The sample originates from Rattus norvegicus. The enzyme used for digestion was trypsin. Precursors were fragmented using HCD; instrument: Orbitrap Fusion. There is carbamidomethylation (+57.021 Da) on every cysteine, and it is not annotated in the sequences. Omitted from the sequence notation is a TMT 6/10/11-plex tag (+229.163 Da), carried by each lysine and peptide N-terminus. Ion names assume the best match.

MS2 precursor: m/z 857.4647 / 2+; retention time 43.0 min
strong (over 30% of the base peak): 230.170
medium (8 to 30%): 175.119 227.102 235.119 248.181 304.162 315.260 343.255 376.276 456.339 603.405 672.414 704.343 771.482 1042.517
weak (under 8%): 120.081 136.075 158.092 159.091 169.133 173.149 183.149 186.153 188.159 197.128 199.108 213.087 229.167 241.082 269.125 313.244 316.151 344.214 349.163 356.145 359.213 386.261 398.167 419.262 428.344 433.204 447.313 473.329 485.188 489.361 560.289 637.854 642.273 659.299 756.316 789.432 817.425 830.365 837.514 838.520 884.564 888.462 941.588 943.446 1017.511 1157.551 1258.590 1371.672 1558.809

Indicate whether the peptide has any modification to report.
No reportable modification.

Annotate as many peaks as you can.
175.119,y1 +R
304.162,y2 +E
433.204,y3 +E
659.299,y5 +PE
830.365,y7 +GN
943.446,y8 +I
1042.517,y9 +V
1157.551,y10 +D
1258.590,y11 +T
1371.672,y12 +I
343.255,b1 +I
456.339,b2 +I
672.414,b4 +TD
771.482,b5 +V
884.564,b6 +I
941.588,b7 +G
158.092,y1-17
642.273,y5-17
756.316,y6-17
315.260,a1
428.344,a2
269.125,int GNP
316.151,int TDV
356.145,int PEE
398.167,int GNPE
485.188,int PEEE
230.170,intact tag

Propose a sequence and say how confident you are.
IITDVIGNPEEER (99%)

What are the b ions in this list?
b1, b2, b4, b5, b6 and b7.